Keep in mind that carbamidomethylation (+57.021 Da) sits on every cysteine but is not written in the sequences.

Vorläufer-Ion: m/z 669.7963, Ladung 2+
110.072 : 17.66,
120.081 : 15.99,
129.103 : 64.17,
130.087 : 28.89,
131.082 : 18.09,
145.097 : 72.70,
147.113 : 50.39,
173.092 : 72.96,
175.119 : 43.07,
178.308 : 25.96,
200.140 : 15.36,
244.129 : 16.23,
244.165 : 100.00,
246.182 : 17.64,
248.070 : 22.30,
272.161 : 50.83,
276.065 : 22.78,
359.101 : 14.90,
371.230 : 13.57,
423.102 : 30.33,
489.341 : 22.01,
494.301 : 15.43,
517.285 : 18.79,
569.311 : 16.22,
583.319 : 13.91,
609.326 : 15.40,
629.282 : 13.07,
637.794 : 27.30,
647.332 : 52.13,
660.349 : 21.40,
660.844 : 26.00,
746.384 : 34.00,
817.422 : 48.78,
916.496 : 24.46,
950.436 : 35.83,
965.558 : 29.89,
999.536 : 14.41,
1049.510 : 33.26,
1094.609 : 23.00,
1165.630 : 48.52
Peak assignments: y1-H2O (129.103), y1 (147.113), y7 (817.422), y6 (746.384), b3 (423.102), y1-NH3 (130.087), precursor-CH4SO++ (637.794), y8 (916.496), b2 (276.065), a2 (248.070), imm(H) (110.072), y2 (246.182), imm(F) (120.081), y4 (494.301), y5 (609.326), b3-CH4SO (359.101)
Peptide matches:
1) N[Deamidated]CM[Oxidation]VAHDFTVK [confident]
Intensity explained: 36%
Protein: Insulin receptor (INSR, P06213)
Organism: Homo sapiens

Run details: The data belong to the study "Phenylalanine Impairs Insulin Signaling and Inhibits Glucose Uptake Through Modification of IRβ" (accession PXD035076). Sample source (organism): Homo sapiens. The sample: strain: HepG2; material: cells; genotype: ectopic expression of FLAG-tagged insulin receptor; extract: anti-FLAG immunoprecipitation of insulin receptor, on-bead trypsin digest. Digestion of the proteins employed trypsin. The measurements used Orbitrap Fusion Lumos as the mass spectrometer and HCD for fragmentation.